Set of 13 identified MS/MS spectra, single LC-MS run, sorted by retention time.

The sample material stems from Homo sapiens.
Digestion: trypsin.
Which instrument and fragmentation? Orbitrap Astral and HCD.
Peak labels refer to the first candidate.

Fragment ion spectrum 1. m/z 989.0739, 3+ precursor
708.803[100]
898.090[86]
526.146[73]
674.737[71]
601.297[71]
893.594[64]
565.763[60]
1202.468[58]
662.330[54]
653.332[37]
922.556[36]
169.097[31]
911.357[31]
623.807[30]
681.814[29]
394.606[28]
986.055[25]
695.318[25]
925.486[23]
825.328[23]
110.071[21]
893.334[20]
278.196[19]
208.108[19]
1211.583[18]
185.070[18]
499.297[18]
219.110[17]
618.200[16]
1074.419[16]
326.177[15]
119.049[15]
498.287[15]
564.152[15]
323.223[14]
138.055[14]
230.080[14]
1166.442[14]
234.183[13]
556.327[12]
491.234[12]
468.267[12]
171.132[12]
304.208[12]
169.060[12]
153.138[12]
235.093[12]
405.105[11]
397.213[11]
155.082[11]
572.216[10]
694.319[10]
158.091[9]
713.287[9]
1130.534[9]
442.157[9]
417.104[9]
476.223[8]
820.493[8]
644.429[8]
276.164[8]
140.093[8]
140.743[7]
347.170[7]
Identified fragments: {"y2": 276.16, "y8": 911.36, "y9": 1074.42, "y11": 1202.47, "b2": 499.30, "b3": 556.33, "b8": 1130.53, "b8 2+": 565.76, "b10 2+": 695.32, "y1-NH3": 158.09, "y8-H2O": 893.33, "b9-H2O": 1211.58, "immonium H": 110.07}
Sequence: (tmtpro)-GHGLC(cam)EDGVC(cam)VC(cam)DAGYSGEDC(cam)STR
Match probability: 90%
Close rivals: none in contention
Modified residues: a TMTpro tag on the N-terminus, carbamidomethylation on C5, carbamidomethylation on C10, carbamidomethylation on C12 and carbamidomethylation on C21; Theoretical neutral mass: 2964.2067 Da; Precursor mass error: -2.3 ppm; Cleavages seen: 8 of 23; Species: Homo sapiens

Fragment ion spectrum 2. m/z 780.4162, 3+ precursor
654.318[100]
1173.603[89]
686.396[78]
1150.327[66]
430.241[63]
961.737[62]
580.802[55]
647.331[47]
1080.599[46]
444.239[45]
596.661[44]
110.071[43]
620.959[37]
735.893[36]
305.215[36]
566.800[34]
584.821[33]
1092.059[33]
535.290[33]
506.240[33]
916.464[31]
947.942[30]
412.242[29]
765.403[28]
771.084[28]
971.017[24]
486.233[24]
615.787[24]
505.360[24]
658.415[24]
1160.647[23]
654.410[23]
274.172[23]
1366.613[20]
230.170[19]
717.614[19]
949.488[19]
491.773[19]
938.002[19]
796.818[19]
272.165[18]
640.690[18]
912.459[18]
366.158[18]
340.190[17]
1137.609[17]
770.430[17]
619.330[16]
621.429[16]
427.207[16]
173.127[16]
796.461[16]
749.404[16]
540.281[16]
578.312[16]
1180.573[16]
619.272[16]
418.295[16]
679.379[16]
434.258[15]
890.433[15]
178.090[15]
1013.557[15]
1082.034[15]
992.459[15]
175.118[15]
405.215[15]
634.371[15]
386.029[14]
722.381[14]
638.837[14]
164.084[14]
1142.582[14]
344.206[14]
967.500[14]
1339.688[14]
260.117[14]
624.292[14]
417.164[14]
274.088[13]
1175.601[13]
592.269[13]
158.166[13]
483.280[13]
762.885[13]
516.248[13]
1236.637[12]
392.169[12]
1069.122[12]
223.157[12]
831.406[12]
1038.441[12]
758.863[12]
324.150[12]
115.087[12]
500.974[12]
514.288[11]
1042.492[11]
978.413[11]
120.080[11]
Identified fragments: {"y1": 175.12, "y7": 686.40, "y10": 967.50, "y11": 1080.60, "y13": 1339.69, "b1": 418.30, "b3": 679.38, "b5 2+": 444.24, "b7 2+": 580.80, "y10-H2O": 949.49, "b6-H2O 2+": 491.77, "b7-H2O": 1142.58, "immonium H": 110.07, "intact tag": 305.22}
Sequence: (tmtpro)-INM(ox)AHLC(cam)VIGSHAVNGVAR
Match probability: 99%
Close rivals: none in contention
Modified residues: a TMTpro tag on the N-terminus, oxidation on M3 and carbamidomethylation on C7; Theoretical neutral mass: 2338.2323 Da; Precursor mass error: -2.4 ppm; Cleavages seen: 9 of 18; Species: Homo sapiens

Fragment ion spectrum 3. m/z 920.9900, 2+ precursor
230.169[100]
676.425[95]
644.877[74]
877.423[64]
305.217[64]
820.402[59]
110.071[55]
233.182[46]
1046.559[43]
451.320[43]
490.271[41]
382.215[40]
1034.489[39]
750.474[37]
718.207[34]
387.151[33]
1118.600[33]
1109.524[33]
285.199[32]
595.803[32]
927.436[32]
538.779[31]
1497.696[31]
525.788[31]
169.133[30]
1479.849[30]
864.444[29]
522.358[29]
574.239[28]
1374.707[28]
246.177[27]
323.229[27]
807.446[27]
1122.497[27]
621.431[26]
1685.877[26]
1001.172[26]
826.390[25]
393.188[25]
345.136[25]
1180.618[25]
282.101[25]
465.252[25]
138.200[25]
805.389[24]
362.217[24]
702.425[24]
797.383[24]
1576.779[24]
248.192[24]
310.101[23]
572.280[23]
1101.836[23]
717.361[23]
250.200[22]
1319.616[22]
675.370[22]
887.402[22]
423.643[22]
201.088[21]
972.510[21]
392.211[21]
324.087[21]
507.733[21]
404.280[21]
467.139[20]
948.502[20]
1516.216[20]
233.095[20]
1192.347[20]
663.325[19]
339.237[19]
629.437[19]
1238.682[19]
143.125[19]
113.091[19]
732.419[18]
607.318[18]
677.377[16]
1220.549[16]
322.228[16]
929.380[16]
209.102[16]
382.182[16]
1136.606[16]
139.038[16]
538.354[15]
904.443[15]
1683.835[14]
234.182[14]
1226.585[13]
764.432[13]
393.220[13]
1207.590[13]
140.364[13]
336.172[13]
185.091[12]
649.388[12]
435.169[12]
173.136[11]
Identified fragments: {"y1": 451.32, "y2": 522.36, "y3": 621.43, "y4": 750.47, "y8": 1136.61, "b5": 820.40, "b6": 877.42, "b9": 1220.55, "b10": 1319.62, "y8-H2O": 1118.60, "intact tag": 305.22}
Sequence: (tmtpro)-GDEVDGVDEVAK(tmtpro)
Match probability: 90%
Close rivals: none in contention
Modified residues: a TMTpro tag on the N-terminus and a TMTpro tag on K12; Theoretical neutral mass: 1839.9711 Da; Precursor mass error: -3.1 ppm; Cleavages seen: 7 of 11; Species: Homo sapiens

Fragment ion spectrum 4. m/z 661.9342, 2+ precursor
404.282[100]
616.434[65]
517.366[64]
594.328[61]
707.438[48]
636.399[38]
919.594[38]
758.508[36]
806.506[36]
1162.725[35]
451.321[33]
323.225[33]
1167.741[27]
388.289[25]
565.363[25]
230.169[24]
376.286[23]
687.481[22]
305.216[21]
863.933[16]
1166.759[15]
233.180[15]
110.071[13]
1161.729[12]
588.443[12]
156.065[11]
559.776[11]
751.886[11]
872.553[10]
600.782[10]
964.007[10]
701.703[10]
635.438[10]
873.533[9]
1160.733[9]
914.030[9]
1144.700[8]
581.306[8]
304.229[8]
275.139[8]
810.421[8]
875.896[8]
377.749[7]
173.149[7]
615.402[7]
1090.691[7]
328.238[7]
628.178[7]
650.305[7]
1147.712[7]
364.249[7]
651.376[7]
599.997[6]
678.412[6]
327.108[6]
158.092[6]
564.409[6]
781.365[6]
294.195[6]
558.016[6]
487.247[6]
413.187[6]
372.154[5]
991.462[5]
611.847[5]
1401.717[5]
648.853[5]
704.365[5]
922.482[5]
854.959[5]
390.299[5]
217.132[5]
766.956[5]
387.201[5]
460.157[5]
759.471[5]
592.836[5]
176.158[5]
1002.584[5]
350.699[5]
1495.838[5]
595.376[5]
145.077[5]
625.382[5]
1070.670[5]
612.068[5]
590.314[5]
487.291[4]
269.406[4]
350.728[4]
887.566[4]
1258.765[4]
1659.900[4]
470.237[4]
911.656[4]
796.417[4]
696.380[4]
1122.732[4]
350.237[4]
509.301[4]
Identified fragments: {"y1": 451.32, "y2": 565.36, "y3": 636.40, "y4": 707.44, "y5": 806.51, "y6": 919.59, "b1": 404.28, "b2": 517.37, "b3": 616.43, "b4": 687.48, "b5": 758.51, "b6": 872.55, "a1": 376.29, "a3": 588.44, "intact tag": 305.22}
Sequence: (tmtpro)-VLVAANK(tmtpro)
Match probability: 99%
Close rivals: none in contention
Modified residues: a TMTpro tag on the N-terminus and a TMTpro tag on K7; Theoretical neutral mass: 1321.8579 Da; Precursor mass error: -3.0 ppm; Cleavages seen: 6 of 6; Species: Homo sapiens

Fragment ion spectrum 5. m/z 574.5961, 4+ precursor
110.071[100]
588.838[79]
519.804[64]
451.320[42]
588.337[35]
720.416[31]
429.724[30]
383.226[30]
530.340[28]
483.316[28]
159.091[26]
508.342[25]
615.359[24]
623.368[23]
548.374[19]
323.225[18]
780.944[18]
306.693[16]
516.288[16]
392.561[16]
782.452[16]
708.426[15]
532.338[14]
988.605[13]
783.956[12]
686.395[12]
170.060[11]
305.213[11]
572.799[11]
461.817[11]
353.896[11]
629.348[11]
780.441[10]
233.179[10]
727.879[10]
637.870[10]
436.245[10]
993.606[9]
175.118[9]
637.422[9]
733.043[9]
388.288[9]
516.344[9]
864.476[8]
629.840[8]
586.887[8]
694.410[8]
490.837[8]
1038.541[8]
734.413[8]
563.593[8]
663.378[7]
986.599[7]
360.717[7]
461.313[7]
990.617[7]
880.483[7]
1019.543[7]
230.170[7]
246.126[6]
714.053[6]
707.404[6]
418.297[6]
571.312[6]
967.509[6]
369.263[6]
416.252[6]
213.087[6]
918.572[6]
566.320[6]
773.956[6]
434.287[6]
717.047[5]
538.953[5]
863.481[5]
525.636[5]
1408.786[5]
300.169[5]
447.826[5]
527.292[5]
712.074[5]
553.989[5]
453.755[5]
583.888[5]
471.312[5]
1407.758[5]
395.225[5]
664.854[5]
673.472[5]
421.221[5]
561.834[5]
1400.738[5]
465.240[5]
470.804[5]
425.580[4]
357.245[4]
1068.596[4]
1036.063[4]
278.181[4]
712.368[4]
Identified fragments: {"y1": 451.32, "y2": 548.37, "y3 2+": 490.84, "y5 2+": 583.89, "b1": 418.30, "b2 2+": 278.18, "b3 2+": 306.69, "b5 2+": 429.72, "b6 2+": 465.24, "y1-NH3": 434.29, "immonium H": 110.07, "intact tag": 305.21}
Sequence: (tmtpro)-IHGMDASISVK(tmtpro)PK(tmtpro)
Match probability: 99%
Close rivals: none in contention
Modified residues: a TMTpro tag on the N-terminus, a TMTpro tag on K11 and a TMTpro tag on K13; Theoretical neutral mass: 2294.3602 Da; Precursor mass error: -2.1 ppm; Cleavages seen: 9 of 12; Species: Homo sapiens

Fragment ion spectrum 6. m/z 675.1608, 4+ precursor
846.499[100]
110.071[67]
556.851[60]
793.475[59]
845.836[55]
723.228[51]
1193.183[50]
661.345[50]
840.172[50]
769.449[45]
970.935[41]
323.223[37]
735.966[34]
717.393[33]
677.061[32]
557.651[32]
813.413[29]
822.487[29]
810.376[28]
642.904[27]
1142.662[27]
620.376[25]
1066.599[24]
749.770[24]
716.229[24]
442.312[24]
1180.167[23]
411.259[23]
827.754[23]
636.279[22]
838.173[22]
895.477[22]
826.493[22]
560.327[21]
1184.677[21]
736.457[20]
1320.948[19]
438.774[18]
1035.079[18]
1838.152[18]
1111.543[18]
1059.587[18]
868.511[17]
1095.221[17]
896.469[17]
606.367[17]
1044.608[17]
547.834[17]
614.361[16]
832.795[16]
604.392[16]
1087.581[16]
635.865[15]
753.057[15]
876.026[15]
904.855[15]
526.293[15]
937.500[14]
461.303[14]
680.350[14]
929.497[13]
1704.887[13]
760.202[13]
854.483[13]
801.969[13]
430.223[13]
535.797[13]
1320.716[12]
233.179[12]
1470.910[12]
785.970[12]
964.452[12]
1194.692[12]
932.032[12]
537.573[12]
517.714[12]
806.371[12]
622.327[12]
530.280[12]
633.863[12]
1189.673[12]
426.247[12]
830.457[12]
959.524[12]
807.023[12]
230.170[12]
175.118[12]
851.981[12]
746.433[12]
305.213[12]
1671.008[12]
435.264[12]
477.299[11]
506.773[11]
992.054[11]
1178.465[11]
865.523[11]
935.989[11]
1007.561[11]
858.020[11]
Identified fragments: {"y2 2+": 442.31, "y5 2+": 556.85, "y6 2+": 614.36, "b4": 769.45, "b5": 868.51, "b8": 1470.91, "b8 2+": 735.97, "b9 2+": 793.48, "b13 3+": 749.77, "y5-H2O 2+": 547.83, "intact tag": 305.21}
Sequence: (tmtpro)-SYTLVVAK(tmtpro)DGGDK(tmtpro)K(tmtpro)
Match probability: 90%
Close rivals: none in contention
Modified residues: a TMTpro tag on the N-terminus, a TMTpro tag on K8, a TMTpro tag on K13 and a TMTpro tag on K14; Theoretical neutral mass: 2696.6219 Da; Precursor mass error: -2.9 ppm; Cleavages seen: 6 of 13; Species: Homo sapiens

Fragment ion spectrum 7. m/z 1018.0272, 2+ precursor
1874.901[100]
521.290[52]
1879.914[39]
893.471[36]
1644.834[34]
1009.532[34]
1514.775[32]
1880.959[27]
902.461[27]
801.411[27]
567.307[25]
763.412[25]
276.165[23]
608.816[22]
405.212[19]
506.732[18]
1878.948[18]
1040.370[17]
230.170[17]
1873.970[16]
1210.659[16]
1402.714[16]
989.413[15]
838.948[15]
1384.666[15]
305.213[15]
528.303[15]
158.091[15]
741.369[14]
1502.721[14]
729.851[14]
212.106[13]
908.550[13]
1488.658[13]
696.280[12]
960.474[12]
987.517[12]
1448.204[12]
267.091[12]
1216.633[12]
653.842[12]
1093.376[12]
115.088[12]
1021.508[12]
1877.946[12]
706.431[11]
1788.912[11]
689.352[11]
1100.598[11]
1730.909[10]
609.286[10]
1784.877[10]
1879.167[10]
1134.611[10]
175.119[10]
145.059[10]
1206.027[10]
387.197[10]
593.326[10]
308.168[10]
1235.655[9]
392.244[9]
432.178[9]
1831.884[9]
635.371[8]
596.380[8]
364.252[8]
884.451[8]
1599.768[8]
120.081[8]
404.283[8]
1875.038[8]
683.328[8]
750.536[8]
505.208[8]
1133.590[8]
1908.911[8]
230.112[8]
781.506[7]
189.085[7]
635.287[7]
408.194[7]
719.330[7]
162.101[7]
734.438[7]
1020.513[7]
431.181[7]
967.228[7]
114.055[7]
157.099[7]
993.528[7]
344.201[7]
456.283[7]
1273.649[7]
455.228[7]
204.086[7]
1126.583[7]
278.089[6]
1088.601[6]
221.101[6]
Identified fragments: {"y1": 175.12, "y2": 276.17, "y3": 405.21, "y7": 801.41, "y8": 902.46, "y13": 1514.78, "b1": 392.24, "b2": 521.29, "b4": 763.41, "b6": 1020.51, "b7": 1133.59, "y1-NH3": 158.09, "y3-H2O": 387.20, "y8-H2O": 884.45, "y10-NH3": 1126.58, "y12-NH3": 1384.67, "b8-H2O": 1216.63, "a1": 364.25, "precursor-NH3 2+": 1009.53, "intact tag": 305.21}
Sequence: (tmtpro)-SELEEQLTPVAEETR
Match probability: 99%
Close rivals: none in contention
Modified residues: a TMTpro tag on the N-terminus; Theoretical neutral mass: 2034.0442 Da; Precursor mass error: -2.1 ppm; Cleavages seen: 9 of 14; Species: Homo sapiens

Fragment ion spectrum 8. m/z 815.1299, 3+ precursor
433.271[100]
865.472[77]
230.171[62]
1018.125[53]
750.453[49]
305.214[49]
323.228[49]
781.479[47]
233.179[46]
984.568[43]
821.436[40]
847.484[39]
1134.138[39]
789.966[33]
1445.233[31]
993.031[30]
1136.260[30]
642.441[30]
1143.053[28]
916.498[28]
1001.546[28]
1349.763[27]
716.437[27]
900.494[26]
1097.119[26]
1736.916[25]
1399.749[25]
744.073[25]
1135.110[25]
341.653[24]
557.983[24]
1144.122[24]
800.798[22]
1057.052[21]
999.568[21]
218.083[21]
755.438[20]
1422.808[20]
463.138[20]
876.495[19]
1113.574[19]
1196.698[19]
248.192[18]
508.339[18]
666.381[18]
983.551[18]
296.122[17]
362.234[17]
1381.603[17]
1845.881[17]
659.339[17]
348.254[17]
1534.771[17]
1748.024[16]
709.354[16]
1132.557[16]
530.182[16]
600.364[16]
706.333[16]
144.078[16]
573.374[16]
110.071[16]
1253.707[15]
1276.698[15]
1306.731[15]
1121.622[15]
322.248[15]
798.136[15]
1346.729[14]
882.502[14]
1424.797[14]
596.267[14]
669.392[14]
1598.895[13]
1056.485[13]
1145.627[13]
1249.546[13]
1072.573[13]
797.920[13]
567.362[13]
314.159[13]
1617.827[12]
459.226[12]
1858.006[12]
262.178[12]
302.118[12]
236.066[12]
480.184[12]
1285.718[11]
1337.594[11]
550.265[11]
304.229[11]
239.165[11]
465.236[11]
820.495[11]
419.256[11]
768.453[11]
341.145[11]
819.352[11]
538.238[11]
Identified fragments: {"y2": 508.34, "y5": 882.50, "y6": 983.55, "y8 2+": 789.97, "y9 2+": 847.48, "b1": 433.27, "b4": 750.45, "b5": 865.47, "intact tag": 305.21}
Sequence: (tmtpro)-QIFGDYK(tmtpro)TTIC(cam)GK(tmtpro)
Match probability: 95%
Close rivals: none in contention
Modified residues: a TMTpro tag on the N-terminus, a TMTpro tag on K7, carbamidomethylation on C11 and a TMTpro tag on K13; Theoretical neutral mass: 2442.3763 Da; Precursor mass error: -3.4 ppm; Cleavages seen: 6 of 12; Species: Homo sapiens

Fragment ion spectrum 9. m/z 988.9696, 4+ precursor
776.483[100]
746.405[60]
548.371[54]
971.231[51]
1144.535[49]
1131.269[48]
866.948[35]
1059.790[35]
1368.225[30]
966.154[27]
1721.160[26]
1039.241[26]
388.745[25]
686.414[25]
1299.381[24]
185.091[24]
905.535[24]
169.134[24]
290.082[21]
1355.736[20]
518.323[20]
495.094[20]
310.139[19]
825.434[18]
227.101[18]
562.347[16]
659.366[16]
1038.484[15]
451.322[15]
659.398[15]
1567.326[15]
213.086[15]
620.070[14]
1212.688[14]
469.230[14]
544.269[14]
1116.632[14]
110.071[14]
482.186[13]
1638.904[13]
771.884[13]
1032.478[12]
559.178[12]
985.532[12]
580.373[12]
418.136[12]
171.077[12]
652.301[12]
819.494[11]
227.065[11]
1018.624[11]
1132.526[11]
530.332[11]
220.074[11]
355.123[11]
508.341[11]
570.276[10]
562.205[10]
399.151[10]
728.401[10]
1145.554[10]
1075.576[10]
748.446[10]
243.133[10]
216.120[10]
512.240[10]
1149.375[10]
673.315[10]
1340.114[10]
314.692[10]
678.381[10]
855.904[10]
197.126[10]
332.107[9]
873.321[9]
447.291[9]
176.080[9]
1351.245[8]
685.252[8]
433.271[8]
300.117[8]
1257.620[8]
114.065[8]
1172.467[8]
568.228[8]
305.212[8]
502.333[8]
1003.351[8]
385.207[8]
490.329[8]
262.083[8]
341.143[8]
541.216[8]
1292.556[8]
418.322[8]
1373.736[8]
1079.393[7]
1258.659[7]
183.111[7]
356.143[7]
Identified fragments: {"y1": 451.32, "y2": 580.37, "y4": 776.48, "y4 2+": 388.75, "y5": 905.54, "y6": 1018.62, "y9": 1373.74, "y17 2+": 1132.53, "b3": 530.33, "b4": 659.37, "b5": 746.41, "b9": 1144.54, "b10": 1257.62, "y2-H2O": 562.35, "y9-H2O": 1355.74, "y9-H2O 2+": 678.38, "y21-NH3 2+": 1340.11, "b5-H2O": 728.40, "b6-H2O": 825.43, "a3": 502.33, "SPD internal": 300.12, "PEE internal": 356.14, "PDEG internal": 399.15, "C(cam)EQ internal": 418.14, "PEEL internal": 469.23, "intact tag": 305.21}
Sequence: (tmtpro)-GPAESPDEGITTTEGEGEC(cam)EQTPEELEPVEK(tmtpro)
Match probability: 90%
Close rivals: none in contention
Modified residues: a TMTpro tag on the N-terminus, carbamidomethylation on C19 and a TMTpro tag on K31; Theoretical neutral mass: 3951.8552 Da; Precursor mass error: -1.5 ppm; Cleavages seen: 12 of 30; Species: Homo sapiens

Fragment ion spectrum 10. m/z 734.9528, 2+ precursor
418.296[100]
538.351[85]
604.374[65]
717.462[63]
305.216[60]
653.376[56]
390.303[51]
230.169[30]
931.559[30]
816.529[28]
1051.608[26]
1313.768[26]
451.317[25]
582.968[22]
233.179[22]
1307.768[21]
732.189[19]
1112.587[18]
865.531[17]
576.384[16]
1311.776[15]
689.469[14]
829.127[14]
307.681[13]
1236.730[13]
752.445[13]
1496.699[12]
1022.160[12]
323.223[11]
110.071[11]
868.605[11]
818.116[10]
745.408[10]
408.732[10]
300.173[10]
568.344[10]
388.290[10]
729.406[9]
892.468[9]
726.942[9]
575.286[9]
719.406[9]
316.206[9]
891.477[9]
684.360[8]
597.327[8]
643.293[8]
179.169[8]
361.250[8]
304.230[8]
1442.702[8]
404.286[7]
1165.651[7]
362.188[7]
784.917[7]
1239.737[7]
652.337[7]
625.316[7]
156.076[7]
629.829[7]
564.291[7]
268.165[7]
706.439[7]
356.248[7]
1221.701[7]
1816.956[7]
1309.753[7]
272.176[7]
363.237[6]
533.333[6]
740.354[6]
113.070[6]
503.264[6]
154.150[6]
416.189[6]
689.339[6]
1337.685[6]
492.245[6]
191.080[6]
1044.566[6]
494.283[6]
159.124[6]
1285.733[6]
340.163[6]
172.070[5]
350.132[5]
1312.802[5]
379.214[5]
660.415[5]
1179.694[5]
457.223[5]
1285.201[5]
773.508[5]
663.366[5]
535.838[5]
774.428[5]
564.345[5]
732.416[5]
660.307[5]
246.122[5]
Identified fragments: {"y1": 451.32, "y2": 538.35, "y3": 653.38, "y4": 752.45, "y5": 865.53, "y6": 1051.61, "b1": 418.30, "b2": 604.37, "b3": 717.46, "b4": 816.53, "b5": 931.56, "a1": 390.30, "a2": 576.38, "a3": 689.47, "intact tag": 305.22}
Sequence: (tmtpro)-IWLVDSK(tmtpro)
Match probability: 99%
Close rivals: none in contention
Modified residues: a TMTpro tag on the N-terminus and a TMTpro tag on K7; Theoretical neutral mass: 1467.8946 Da; Precursor mass error: -2.4 ppm; Cleavages seen: 6 of 6; Species: Homo sapiens

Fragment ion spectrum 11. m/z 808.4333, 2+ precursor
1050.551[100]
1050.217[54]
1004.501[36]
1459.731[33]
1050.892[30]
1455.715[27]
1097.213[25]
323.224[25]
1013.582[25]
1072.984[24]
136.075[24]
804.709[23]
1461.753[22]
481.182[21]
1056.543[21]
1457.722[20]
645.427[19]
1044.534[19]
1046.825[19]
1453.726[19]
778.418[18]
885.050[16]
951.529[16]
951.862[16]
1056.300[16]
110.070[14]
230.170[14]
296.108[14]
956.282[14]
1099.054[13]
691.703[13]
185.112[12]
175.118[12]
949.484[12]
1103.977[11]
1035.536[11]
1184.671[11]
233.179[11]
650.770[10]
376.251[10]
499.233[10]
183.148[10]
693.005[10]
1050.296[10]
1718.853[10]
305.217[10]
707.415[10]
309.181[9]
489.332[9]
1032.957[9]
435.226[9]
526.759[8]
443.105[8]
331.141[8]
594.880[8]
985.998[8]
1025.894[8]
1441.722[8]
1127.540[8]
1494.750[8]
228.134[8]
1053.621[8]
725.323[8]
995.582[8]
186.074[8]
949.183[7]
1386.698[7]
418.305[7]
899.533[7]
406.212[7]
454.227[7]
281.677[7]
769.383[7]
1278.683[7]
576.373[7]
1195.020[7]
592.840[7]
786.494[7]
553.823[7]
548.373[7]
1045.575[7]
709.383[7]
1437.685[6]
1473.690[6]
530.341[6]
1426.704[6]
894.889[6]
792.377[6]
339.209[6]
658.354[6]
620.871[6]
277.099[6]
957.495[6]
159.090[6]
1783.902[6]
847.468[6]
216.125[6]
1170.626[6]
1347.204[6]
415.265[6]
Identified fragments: {"y1": 175.12, "y9": 1127.54, "b1": 376.25, "b2": 489.33, "b3": 576.37, "b4": 707.42, "b9": 1278.68, "b10": 1441.72, "y3-NH3": 481.18, "a3": 548.37, "immonium Y": 136.08}
Sequence: (tmtpro)-AISMLQGLC(cam)YR
Match probability: 90%
Close rivals: none in contention
Modified residues: a TMTpro tag on the N-terminus and carbamidomethylation on C9; Theoretical neutral mass: 1614.8547 Da; Precursor mass error: -1.6 ppm; Cleavages seen: 6 of 10; Species: Homo sapiens

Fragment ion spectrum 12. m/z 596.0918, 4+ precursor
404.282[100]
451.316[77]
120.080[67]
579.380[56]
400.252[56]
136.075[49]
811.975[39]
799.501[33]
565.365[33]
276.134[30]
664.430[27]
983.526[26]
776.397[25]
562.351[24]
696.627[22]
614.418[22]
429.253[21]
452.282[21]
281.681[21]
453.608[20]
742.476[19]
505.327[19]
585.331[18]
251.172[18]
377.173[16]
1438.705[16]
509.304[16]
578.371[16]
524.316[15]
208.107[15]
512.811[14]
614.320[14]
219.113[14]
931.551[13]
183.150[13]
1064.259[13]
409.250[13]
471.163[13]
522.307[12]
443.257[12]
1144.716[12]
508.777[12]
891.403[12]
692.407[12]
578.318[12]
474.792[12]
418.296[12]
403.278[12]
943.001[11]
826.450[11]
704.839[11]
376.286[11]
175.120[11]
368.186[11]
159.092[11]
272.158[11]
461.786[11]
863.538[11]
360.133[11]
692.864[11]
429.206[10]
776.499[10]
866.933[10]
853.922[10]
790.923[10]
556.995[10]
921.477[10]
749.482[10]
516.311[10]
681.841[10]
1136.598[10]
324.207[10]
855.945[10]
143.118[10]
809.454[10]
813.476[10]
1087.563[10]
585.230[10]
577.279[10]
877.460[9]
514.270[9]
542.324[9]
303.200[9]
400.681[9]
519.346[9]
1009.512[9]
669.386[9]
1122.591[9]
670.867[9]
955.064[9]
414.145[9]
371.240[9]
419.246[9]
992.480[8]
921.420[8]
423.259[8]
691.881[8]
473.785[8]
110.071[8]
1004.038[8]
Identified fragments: {"y1": 451.32, "y2": 579.38, "y4": 749.48, "y5": 863.54, "b1": 404.28, "b3": 614.42, "b4": 742.48, "b5": 799.50, "y2-NH3": 562.35, "y2-NH3 2+": 281.68, "a1": 376.29, "GFA internal": 276.13, "GMNG internal": 360.13, "immonium F": 120.08}
Sequence: (tmtpro)-VPLQGFAALEGMNGIQK(tmtpro)
Match probability: 99%
Close rivals: none in contention
Modified residues: a TMTpro tag on the N-terminus and a TMTpro tag on K17; Theoretical neutral mass: 2380.3434 Da; Precursor mass error: -2.2 ppm; Cleavages seen: 8 of 16; Species: Homo sapiens

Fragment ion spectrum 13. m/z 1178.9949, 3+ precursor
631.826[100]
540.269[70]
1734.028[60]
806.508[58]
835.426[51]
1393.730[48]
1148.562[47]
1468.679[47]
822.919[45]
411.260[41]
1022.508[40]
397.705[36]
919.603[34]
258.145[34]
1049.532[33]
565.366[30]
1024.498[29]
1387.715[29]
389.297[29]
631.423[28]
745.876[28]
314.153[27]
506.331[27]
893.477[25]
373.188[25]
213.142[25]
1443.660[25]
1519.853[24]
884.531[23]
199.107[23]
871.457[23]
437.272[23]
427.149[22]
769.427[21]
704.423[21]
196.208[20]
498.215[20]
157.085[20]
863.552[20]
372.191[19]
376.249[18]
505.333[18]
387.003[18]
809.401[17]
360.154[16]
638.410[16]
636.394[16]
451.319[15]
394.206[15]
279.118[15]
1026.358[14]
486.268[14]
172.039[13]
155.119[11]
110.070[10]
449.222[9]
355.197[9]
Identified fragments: {"y1": 451.32, "y2": 565.37, "y3": 636.39, "y5": 806.51, "y6": 919.60, "y11": 1519.85, "b1": 376.25, "b7": 1022.51, "b9-H2O": 1148.56}
Sequence: (tmtpro)-AMEGTIDGSLINPTVIVDPFQILVAANK(tmtpro)
Match probability: 90%
Close rivals: none in contention
Modified residues: a TMTpro tag on the N-terminus and a TMTpro tag on K28; Theoretical neutral mass: 3533.9664 Da; Precursor mass error: -1.0 ppm; Cleavages seen: 8 of 27; Species: Homo sapiens